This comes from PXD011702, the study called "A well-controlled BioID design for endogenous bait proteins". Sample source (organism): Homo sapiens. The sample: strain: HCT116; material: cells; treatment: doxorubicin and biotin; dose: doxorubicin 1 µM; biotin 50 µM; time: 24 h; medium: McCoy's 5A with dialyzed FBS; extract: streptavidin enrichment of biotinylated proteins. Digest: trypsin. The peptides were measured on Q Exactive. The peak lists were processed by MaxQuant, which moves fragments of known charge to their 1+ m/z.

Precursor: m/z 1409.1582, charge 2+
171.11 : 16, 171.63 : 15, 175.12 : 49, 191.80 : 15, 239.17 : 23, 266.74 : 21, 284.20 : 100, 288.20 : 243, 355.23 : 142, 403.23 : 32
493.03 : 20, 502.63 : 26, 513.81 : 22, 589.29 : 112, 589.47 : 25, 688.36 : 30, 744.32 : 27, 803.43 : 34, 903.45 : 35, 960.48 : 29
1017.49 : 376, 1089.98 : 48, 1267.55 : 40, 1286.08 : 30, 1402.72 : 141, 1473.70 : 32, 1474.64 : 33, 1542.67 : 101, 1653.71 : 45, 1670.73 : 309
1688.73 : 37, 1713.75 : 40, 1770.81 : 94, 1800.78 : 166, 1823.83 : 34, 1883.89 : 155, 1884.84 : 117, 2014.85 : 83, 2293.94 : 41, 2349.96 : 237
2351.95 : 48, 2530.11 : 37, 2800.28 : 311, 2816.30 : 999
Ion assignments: none made
Best hit: unassigned
Neutral mass: 2816.302 Da